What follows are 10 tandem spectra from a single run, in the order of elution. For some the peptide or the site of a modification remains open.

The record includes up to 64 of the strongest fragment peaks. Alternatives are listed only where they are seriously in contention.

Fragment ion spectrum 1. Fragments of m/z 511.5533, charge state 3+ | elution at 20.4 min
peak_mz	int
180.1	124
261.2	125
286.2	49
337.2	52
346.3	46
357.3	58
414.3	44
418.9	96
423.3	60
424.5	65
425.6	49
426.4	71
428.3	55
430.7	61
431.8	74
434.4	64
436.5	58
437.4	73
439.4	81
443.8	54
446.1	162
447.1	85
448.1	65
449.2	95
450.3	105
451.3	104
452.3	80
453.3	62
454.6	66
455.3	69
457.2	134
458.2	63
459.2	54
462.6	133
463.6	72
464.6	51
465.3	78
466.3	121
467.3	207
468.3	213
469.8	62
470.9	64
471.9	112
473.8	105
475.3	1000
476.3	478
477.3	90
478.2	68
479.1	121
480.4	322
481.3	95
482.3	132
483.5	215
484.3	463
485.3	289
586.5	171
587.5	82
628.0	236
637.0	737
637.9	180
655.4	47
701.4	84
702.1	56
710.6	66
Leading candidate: LM[+15.9949]TGDTY[+79.9663]TAHAGAK
Chance of being right: 0.95
Calculated mass: 1531.6378 Da
Precursor mass error: +0.2 ppm
What each peak is: b2 (261.2); y4 (346.3); y5-NH3 (466.3); y5 (483.5); y11++ (586.5); y12++ (637.0); y7 (655.4)

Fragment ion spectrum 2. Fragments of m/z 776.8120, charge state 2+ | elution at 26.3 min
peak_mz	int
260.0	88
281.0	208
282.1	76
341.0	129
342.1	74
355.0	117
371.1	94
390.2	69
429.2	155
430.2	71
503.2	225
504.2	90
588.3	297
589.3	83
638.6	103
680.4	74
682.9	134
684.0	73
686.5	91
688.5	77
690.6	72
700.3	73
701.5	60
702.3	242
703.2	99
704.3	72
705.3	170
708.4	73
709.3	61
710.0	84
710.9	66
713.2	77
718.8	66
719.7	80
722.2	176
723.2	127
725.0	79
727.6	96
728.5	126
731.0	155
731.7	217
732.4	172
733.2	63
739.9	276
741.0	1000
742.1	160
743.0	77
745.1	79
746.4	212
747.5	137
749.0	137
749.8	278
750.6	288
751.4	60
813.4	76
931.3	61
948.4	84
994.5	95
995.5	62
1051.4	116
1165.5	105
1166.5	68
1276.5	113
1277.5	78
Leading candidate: MQQNGYENPTY[+79.9663]K
Chance of being right: 0.95
Calculated mass: 1551.6065 Da
Precursor mass error: +1.9 ppm
Source protein: Amyloid-beta precursor protein (APP, P05067)
What each peak is: b2 (260.0); b3-NH3 (371.1); y2 (390.2); y4 (588.3); y4 13C (589.3); y5 (702.3); y5 13C (703.2); b6-NH3 (705.3); b6 (722.2); y6-H2O (813.4); b8-NH3 (948.4); y7 (994.5); y7 13C (995.5); y8 (1051.4); y9 (1165.5); y9 13C (1166.5); y10-NH3 (1276.5); y10-NH3 13C (1277.5)

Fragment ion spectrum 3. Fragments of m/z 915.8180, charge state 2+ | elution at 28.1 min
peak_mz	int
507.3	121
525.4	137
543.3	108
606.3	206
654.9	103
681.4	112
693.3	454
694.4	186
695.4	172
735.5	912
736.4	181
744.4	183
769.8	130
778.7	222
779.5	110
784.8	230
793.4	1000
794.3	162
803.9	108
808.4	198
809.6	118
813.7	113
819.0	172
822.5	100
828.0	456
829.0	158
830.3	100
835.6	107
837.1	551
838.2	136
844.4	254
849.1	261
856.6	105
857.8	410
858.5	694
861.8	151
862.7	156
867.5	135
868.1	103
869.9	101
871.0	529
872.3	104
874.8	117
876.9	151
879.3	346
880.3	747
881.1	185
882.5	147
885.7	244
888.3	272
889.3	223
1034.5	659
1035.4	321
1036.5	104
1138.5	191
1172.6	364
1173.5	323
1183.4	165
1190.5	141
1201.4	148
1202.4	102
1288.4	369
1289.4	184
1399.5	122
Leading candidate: ASSPAESS[+79.9663]PEDSGY[+79.9663]MR
Chance of being right: 0.95
Calculated mass: 1829.6216 Da
Precursor mass error: -0.1 ppm
Source protein: Insulin receptor substrate 2 (IRS2, Q9Y4H2)
What each peak is: b6-H2O (525.4); b6 (543.3); y4 (606.3); y5 (693.3); y5 13C (694.4); y13++ (793.4); y6 (808.4); y6 13C (809.6); y14++ (837.1); y15++ (880.3); y8 (1034.5); y8 13C (1035.4); b11 (1138.5); y9-H2O (1183.4); y10-H3PO4 (1190.5); y9 (1201.4); y9 13C (1202.4); y10 (1288.4); y10 13C (1289.4)

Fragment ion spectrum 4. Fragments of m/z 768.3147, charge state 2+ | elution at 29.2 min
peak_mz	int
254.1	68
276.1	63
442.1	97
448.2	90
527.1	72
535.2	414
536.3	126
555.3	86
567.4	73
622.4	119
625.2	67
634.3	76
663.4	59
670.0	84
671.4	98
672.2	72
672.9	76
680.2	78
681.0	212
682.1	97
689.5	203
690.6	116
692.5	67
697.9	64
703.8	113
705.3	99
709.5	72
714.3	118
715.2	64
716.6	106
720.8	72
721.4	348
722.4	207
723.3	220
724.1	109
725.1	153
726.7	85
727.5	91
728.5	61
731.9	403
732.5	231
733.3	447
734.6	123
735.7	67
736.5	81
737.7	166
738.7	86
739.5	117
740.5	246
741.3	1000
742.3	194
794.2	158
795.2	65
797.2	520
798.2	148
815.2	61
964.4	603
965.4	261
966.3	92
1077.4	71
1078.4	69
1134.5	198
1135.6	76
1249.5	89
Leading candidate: SAENGIY[+79.9663]SVSGDEK
Chance of being right: 0.99
Calculated mass: 1534.6188 Da
Precursor mass error: -2.6 ppm
Source protein: Sodium- and chloride-dependent creatine transporter 1 (SLC6A8, P48029)
What each peak is: y2 (276.1); b5-NH3 (442.1); y4 (448.2); y5 (535.2); y5 13C (536.3); b6-NH3 (555.3); y6 (634.3); y12++ (689.5); y7 (721.4); y7 13C (722.4); y13++ (725.1); b7-H2O (797.2); b7-H2O 13C (798.2); b7 (815.2); y8 (964.4); y8 13C (965.4); y9 (1077.4); y10 (1134.5); y10 13C (1135.6)

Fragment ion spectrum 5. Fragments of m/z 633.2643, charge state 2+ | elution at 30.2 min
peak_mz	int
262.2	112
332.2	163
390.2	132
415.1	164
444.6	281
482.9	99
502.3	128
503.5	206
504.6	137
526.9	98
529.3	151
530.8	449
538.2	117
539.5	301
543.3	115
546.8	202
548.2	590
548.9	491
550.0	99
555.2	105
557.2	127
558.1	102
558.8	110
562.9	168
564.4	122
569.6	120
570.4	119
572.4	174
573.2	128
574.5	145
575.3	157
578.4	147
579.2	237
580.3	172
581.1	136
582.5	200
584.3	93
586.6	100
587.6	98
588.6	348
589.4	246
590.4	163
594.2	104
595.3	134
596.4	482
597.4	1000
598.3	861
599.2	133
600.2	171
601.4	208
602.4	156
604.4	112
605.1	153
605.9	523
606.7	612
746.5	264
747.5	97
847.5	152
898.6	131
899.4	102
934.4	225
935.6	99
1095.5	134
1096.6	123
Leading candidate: AVC[+58.0055]STY[+79.9663]LQSR
Chance of being right: 0.70
Also possible: AVC[+58.0055]ST[+79.9663]YLQSR, 0.15
Same sequence; the site is what is uncertain.
What each peak is under the best match: y2 (262.2); b3 (332.2); y3 (390.2); b5-H2O (502.3); y4 (503.5); y8-H2O++ (539.5); y8++ (548.2); y5 (746.5); y5 13C (747.5); y6 (847.5); y7 (934.4); y7 13C (935.6); y8 (1095.5)

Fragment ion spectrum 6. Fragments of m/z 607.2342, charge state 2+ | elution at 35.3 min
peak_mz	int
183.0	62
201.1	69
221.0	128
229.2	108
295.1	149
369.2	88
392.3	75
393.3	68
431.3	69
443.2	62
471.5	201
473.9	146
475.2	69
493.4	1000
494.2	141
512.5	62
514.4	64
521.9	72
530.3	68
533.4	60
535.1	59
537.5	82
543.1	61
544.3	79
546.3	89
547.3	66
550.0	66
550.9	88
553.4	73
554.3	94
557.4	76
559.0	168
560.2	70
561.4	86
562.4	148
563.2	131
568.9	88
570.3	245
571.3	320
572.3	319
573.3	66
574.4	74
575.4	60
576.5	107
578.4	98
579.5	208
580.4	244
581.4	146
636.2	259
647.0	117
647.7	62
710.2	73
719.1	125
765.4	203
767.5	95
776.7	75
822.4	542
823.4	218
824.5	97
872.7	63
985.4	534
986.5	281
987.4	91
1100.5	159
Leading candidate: IDYGEY[+79.9663]MDK
Chance of being right: 0.90
Calculated mass: 1212.4410 Da
Precursor mass error: +10.6 ppm
Source protein: Single-stranded DNA-binding protein, mitochondrial (SSBP1, Q04837)
What each peak is: a2 (201.1); b2 (229.2); b3 (392.3); b4-H2O (431.3); y7++ (493.4); y8++ (550.9); b5-H2O (560.2); b5 (578.4); y4 (636.2); y5 (765.4); y6 (822.4); y6 13C (823.4); y7 (985.4); y7 13C (986.5); y8 (1100.5)

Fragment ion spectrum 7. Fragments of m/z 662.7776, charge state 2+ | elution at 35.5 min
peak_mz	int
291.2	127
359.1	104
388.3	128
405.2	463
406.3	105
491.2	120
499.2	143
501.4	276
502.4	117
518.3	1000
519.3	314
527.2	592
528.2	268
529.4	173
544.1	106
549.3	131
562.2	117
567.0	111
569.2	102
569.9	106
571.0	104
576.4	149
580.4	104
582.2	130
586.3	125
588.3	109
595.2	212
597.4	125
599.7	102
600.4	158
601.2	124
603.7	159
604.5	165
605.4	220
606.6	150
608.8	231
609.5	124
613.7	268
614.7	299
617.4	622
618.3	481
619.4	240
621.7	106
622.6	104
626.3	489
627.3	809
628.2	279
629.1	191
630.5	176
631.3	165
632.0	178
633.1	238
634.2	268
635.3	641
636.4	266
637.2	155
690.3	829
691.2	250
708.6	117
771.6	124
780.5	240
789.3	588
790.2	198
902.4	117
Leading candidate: EGDY[+79.9663]YVLNGSK
Chance of being right: 0.99
Calculated mass: 1323.5384 Da
Precursor mass error: +1.7 ppm
Source protein: Short/branched chain specific acyl-CoA dehydrogenase, mitochondrial (ACADSB, P45954)
What each peak is: y3 (291.2); y4 (405.2); y4 13C (406.3); y5 (518.3); y5 13C (519.3); b4-H2O (527.2); b4-H2O 13C (528.2); y9++ (569.9); y6 (617.4); b5-H2O (690.3); b5-H2O 13C (691.2); y7 (780.5); b6-H2O (789.3); b6-H2O 13C (790.2); b7-H2O (902.4)

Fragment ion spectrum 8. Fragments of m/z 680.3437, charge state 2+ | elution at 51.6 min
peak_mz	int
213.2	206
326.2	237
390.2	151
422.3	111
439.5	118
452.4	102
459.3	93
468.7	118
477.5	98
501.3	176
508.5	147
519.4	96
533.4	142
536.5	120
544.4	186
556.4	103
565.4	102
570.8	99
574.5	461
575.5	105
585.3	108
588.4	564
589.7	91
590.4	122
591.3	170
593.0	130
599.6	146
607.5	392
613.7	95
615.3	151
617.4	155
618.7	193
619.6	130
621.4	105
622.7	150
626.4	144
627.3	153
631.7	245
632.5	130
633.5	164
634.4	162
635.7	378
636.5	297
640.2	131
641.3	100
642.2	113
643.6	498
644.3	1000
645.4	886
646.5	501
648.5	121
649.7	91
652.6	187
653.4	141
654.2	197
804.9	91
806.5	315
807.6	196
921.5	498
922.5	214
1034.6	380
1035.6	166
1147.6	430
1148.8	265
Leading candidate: IVLLDSSLEY[+79.9663]K
Chance of being right: 0.98
Calculated mass: 1358.6734 Da
Precursor mass error: -0.4 ppm
Source protein: T-complex protein 1 subunit gamma (CCT3, P49368)
What each peak is: b2 (213.2); b3 (326.2); y2 (390.2); b4 (439.5); y3-H2O (501.3); y3 (519.4); b5-H2O (536.5); y9++ (574.5); y6 (806.5); y6 13C (807.6); y7 (921.5); y7 13C (922.5); y8 (1034.6); y8 13C (1035.6); y9 (1147.6); y9 13C (1148.8)

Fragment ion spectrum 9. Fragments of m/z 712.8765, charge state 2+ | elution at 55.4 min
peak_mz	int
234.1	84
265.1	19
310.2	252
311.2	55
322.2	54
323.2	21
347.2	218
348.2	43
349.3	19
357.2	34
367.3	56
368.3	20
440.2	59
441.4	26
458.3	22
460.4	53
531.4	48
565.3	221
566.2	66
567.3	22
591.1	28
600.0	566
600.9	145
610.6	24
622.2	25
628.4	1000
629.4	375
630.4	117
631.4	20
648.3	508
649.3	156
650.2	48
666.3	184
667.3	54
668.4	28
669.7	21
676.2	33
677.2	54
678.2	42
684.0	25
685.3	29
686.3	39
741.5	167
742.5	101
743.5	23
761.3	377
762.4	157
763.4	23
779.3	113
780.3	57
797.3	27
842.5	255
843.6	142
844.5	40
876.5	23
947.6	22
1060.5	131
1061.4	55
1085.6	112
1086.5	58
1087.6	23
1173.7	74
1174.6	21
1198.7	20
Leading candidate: EPIY[+79.9663]TLPAIISK
Chance of being right: 0.99
Calculated mass: 1423.7364 Da
Precursor mass error: +1.4 ppm
Source protein: Rho GTPase-activating protein 42 (ARHGAP42, A6NI28)
What each peak is: y2 (234.1); b3-H2O (322.2); y3 (347.2); y4 (460.4); y5 (531.4); b4-H2O (565.3); y10++ (600.0); y6 (628.4); y6 13C (629.4); y11++ (648.3); b5-H2O (666.3); b5-H2O 13C (667.3); y7 (741.5); y7 13C (742.5); b6-H2O (779.3); b6-H2O 13C (780.3); b6 (797.3); y8 (842.5); y8 13C (843.6); b7-H2O (876.5); b8-H2O (947.6); b9-H2O (1060.5); b9-H2O 13C (1061.4); y9 (1085.6); y9 13C (1086.5); b10-H2O (1173.7); b10-H2O 13C (1174.6); y10 (1198.7)

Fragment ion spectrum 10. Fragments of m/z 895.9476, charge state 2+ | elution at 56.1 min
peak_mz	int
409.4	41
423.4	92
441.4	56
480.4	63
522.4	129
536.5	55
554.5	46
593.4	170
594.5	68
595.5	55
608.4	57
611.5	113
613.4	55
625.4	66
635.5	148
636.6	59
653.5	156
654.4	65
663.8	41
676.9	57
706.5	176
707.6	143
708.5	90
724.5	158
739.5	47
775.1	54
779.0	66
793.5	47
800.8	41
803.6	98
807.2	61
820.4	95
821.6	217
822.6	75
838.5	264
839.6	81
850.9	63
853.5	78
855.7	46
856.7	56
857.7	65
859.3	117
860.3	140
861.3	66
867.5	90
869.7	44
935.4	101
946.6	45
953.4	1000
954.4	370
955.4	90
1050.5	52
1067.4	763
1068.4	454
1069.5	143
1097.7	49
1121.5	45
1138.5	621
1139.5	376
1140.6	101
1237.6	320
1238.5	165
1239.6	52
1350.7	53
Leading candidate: ILLTLVANPY[+79.9663]SYTDK
Chance of being right: 0.60
Also possible: ILLTLVANPYS[+79.9663]YTDK, 0.20; ILLTLVANPYSY[+79.9663]TDK, 0.10; ILLTLVANPYSYT[+79.9663]DK, 0.10
Same sequence; the site is what is uncertain.
Source protein: Nucleolar pre-ribosomal-associated protein 1 (URB1, O60287)
What each peak is under the best match: b4-H2O (423.4); b4 (441.4); b5-H2O (536.5); b5 (554.5); y5 (613.4); a6 (625.4); b6-H2O (635.5); b6-H2O 13C (636.6); b6 (653.5); b6 13C (654.4); b7-H2O (706.5); b7 (724.5); b8-NH3 (821.6); b8-NH3 13C (822.6); b8 (838.5); y7-H2O or b9 (935.4); y7 (953.4); y7 13C (954.4); y8-NH3 (1050.5); y8 (1067.4); y8 13C (1068.4); y9-NH3 (1121.5); y9 (1138.5); y9 13C (1139.5); y10 (1237.6); y10 13C (1238.5); y11 (1350.7)

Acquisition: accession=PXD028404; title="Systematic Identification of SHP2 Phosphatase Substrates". Sample organism: Homo sapiens. Recorded for this sample: strain: HEK293 SHP2 knockout; material: cells; genotype: wild-type SHP2; treatment: EGF; extract: global, PT66 phosphotyrosine antibody and PolyMAC enrichment. Cleavage enzyme: trypsin. The spectra come from LTQ Orbitrap Velos, and fragmentation was by CID. Fragment tolerance: 0.5 m/z.